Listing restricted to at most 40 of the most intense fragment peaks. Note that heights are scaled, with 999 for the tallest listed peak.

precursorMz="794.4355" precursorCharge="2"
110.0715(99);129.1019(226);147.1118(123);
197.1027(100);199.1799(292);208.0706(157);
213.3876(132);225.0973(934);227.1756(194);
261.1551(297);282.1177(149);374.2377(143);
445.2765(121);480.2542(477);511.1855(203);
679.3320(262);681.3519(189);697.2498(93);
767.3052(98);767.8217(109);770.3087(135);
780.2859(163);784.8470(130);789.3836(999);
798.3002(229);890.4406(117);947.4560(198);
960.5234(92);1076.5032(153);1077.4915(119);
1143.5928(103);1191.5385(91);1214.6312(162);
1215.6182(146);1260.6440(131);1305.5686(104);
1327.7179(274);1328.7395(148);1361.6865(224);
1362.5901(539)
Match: LITTAQTREEAINK
ID confidence: very high, 99%
Theoretical neutral mass: 1586.8628 Da | Error: -4.0 ppm | Share of listed intensity explained: 29% | Cleavages seen: 6 of 13 | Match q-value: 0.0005 | Stretches of unproven order: T4-E10
Interpreted peaks: 261.1551 -> y2+; 199.1799 -> a2+; 1327.7179 -> b12+; 129.1019 -> y1-H2O+; 1361.6865 -> y12+; 227.1756 -> b2+; 681.3519 -> y12++; 1214.6312 -> b11+; 374.2377 -> y3+; 1260.6440 -> y11+; 147.1118 -> y1+; 445.2765 -> y4+; 1143.5928 -> b10+
Another precursor seems to contribute: SHGNDEGTPPDGFTR, 2+, precursor 793.84. Ions: 225.0973 -> b2+; 282.1177 -> b3+; 480.2542 -> y4+; 511.1855 -> b5+; 697.2498 -> b7+; 789.3836 -> y7+; 798.3002 -> b8+; 947.4560 -> y9+; 1076.5032 -> y10+; 1305.5686 -> y12+; 1362.5901 -> y13+

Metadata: Sample origin: Maribacter sp. MAR_2009_72. The sample: strain: MAR_2009_72 (DSM 29384); material: cells; medium: HaHa_100V with 0.3 g/L casamino acids; treatment: galactose; dose: 2 g/L; time: harvest at OD600 0.25. Cleaved with trypsin. The measurements used Q Exactive HF as the mass spectrometer and HCD for fragmentation.